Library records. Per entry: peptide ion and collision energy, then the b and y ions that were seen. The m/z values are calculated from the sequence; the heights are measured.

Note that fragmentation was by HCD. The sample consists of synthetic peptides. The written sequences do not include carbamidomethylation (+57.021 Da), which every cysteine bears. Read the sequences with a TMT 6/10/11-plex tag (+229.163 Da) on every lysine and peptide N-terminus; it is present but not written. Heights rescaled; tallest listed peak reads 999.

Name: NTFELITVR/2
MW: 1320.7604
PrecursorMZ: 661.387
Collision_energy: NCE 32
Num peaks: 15
175.119 579 y1
274.187 80 y2
344.213 240 b1
375.235 110 y3
445.261 160 b2
488.319 60 y4
592.329 150 b3
601.403 390 y5
721.372 899 b4
730.446 110 y6
834.456 999 b5
877.514 250 y7
947.540 639 b6
978.562 400 y8
1048.588 430 b7

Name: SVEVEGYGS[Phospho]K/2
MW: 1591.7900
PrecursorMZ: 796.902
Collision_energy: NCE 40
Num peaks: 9
317.202 679 b1
376.276 669 y1
416.271 360 b2
545.313 999 b3
644.382 340 b4
773.424 280 b5
830.446 190 b6
993.509 130 b7
1050.531 60 b8

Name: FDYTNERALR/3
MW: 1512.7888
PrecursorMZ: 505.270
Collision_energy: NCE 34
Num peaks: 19
175.119 260 y1
258.174 160 y4++
288.203 50 y2
322.696 40 y5++
359.240 150 y3
377.239 40 b1
379.717 30 y6++
430.241 20 y7++
492.266 679 b2
511.773 999 y8++
515.341 20 y4
569.286 100 y9++
578.285 90 b7++
613.804 70 b8++
655.329 230 b3
670.346 180 b9++
756.377 70 b4
870.419 30 b5
999.462 30 b6

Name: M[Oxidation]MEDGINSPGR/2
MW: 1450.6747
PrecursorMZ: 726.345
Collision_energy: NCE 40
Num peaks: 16
175.119 390 y1
232.140 30 y2
329.193 360 y3
377.206 30 b1
416.225 140 y4
508.246 30 b2
530.268 80 y5
637.289 10 b3
643.352 40 y6
700.374 999 y7
752.316 50 b4
809.337 80 b5
815.401 110 y8
922.421 20 b6
944.443 110 y9
1075.484 30 y10

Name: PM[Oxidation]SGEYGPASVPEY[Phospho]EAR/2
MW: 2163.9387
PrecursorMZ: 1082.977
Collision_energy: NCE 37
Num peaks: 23
175.119 699 y1
246.156 869 y2
327.223 40 b1
375.199 100 y3
474.258 120 b2
561.290 60 b3
618.228 330 y4
747.354 220 b5
844.324 999 y6
910.418 110 b6
943.392 200 y7
967.439 140 b7
1030.424 210 y8
1101.461 60 y9
1135.529 40 b9
1198.514 240 y10
1222.561 100 b10
1255.535 190 y11
1321.630 110 b11
1418.599 140 y12
1547.641 20 y13
1604.663 90 y14
1691.695 50 y15

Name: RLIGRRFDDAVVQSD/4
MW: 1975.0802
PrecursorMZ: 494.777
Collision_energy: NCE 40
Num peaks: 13
134.045 360 y1
221.077 300 y2
415.258 260 b8+++
453.600 999 b9+++
477.279 649 b10+++
510.302 470 b11+++
543.325 110 b12+++
586.011 50 b13+++
622.383 170 b8++
679.896 130 b9++
715.415 230 b10++
764.949 140 b11++
814.483 40 b12++

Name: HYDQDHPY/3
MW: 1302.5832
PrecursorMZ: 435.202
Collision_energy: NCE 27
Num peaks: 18
182.081 170 y1
184.118 140 b1++
279.134 999 y2
323.163 270 b3++
367.229 689 b1
387.193 50 b4++
444.706 180 b5++
469.188 30 y7++
513.236 210 b6++
530.292 80 b2
531.220 50 y4
561.762 30 b7++
645.319 240 b3
659.278 80 y5
773.378 70 b4
774.305 140 y6
888.405 619 b5
937.369 40 y7

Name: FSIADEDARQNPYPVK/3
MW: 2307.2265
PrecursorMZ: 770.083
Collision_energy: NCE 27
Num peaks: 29
286.702 22 y3++
376.276 370 y1
377.239 112 b1
416.760 22 y5++
464.271 135 b2
475.344 34 y2
572.397 404 y3
577.355 90 b3
617.817 56 b9++
648.392 56 b4
651.380 999 y9++
681.846 34 b10++
708.893 56 y10++
735.460 56 y4
738.868 101 b11++
763.419 247 b5
773.415 180 y11++
787.394 34 b12++
830.928 45 y12++
832.513 202 y5
866.447 45 y13++
868.926 56 b13++
892.461 67 b6
922.989 34 y14++
946.556 34 y6
966.505 123 y15++
966.986 146 b15++
1007.488 415 b7
1074.615 34 y7

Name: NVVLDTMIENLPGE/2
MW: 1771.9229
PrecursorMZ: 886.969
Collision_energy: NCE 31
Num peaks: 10
205.082 50 y2
302.135 999 y3
542.350 100 b3
655.434 100 b4
770.461 190 b5
871.509 190 b6
1002.549 320 b7
1115.633 120 b8
1358.719 100 b10
1471.803 100 b11

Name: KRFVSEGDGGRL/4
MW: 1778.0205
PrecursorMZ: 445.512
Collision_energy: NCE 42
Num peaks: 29
132.102 80 y1
248.515 280 b2+++
288.203 240 y2
294.218 120 b1++
297.537 60 b3+++
330.560 40 b4+++
345.224 150 y3
359.571 70 b5+++
372.268 120 b2++
402.246 999 y4
402.585 110 b6+++
421.592 80 b7+++
445.802 40 b3++
459.935 390 b8+++
478.942 170 b9+++
495.337 50 b4++
497.949 110 b10+++
517.273 160 y5
538.853 60 b5++
574.294 310 y6
603.374 50 b6++
631.885 50 b7++
689.398 80 b8++
703.337 70 y7
717.909 30 b9++
746.420 20 b10++
790.369 100 y8
889.437 20 y9
1036.506 20 y10

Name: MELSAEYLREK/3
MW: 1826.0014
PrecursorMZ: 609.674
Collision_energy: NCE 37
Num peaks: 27
253.163 71 y2++
331.213 464 y3++
361.211 214 b1
376.276 535 y1
387.755 71 y4++
469.287 892 y5++
490.253 428 b2
505.318 642 y2
569.327 71 y7++
603.337 357 b3
612.843 143 y8++
661.419 36 y3
661.852 143 b9++
669.385 357 y9++
690.369 392 b4
726.374 71 b10++
733.906 392 y10++
761.406 464 b5
890.449 999 b6
937.567 36 y5
1053.512 214 b7
1066.609 71 y6
1137.646 71 y7
1166.596 71 b8
1224.679 143 y8
1337.763 71 y9
1466.805 36 y10

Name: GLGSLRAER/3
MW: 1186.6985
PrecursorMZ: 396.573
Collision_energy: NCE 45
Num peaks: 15
175.119 999 y1
266.154 20 y4++
287.192 799 b1
304.162 130 y2
322.696 20 y5++
366.212 20 y6++
375.199 430 y3
394.722 60 y7++
400.276 440 b2
407.261 40 b6++
451.264 30 y8++
457.297 669 b3
544.329 300 b4
657.413 40 b5
788.437 10 y7

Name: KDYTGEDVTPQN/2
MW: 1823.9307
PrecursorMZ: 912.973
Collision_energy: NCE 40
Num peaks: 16
133.061 10 y1
261.119 120 y2
358.172 340 y3
459.220 30 y4
576.819 100 b6++
587.428 90 b1
634.332 999 b7++
683.866 70 b8++
702.455 200 b2
734.390 20 b9++
865.518 30 b3
966.566 30 b4
1023.588 20 b5
1152.630 30 b6
1267.657 210 b7
1366.725 20 b8

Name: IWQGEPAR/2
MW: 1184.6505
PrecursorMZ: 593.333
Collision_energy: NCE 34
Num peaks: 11
175.119 390 y1
246.156 10 y2
343.209 699 y3
343.254 450 b1
472.251 10 y4
529.273 70 y5
657.392 110 b3
714.414 130 b4
843.456 999 b5
940.509 30 b6
1011.546 140 b7